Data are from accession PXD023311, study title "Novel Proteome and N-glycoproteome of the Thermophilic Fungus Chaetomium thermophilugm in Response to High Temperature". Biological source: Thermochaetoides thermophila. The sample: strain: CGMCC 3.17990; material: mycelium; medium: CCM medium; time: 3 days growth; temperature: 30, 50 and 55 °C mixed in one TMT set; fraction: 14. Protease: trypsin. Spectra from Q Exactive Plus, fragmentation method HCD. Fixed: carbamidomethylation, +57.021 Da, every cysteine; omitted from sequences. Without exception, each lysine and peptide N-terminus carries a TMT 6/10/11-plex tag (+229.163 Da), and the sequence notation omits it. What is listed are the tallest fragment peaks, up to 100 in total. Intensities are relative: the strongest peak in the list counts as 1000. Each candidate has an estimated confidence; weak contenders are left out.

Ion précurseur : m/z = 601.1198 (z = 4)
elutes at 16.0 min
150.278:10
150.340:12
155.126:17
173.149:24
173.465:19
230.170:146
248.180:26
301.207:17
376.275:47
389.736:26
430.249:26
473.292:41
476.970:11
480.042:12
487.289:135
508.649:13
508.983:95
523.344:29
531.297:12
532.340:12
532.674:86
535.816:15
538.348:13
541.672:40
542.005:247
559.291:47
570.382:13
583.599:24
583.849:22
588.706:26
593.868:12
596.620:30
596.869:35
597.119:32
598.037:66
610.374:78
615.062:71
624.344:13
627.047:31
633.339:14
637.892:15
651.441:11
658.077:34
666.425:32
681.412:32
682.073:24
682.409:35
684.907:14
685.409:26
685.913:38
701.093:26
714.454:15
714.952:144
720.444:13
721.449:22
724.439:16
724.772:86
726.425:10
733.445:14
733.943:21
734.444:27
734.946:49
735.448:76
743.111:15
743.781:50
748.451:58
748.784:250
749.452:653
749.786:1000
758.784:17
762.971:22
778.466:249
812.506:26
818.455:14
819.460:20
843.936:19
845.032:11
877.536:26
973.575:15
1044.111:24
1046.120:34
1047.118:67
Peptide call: AEEGKPPKVPASFK
ID confidence: secure, 99%
Modifications: only the fixed ones
Molecular formula: C100[13C]16H189N21[15N]4O28
Backbone bonds with an ion: 11 of 13
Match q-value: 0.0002
From protein: 60S ribosomal protein L4-like protein (CTHT_0061540, G0SFC3)
Protein positions: 346-359
Precursor neutral mass: 2400.450 Da
Residues the ladder does not order: G4-K5, P7-K8
Identified fragments: [(230.17, "whole tag"), (301.21, "b1"), (376.28, "y1"), (389.74, "y5²⁺"), (430.25, "b2"), (476.97, "y9³⁺"), (487.29, "b5²⁺"), (508.98, "b8³⁺"), (523.34, "y2"), (531.30, "a3"), (535.82, "b6²⁺"), (542.01, "b9³⁺"), (559.29, "b3"), (596.62, "precursor-H2O⁴⁺"), (596.87, "precursor-NH3⁴⁺"), (597.12, "precursor-NH3⁴⁺+i"), (598.04, "b11³⁺"), (610.37, "y3"), (615.06, "y11³⁺"), (627.05, "b12³⁺"), (651.44, "PPKV internal"), (658.08, "y12³⁺"), (666.43, "y8²⁺"), (681.41, "y4"), (701.09, "y13³⁺"), (714.95, "y9²⁺"), (762.97, "b8²⁺"), (778.47, "y5"), (812.51, "b9²⁺"), (877.54, "y6"), (973.58, "b5")]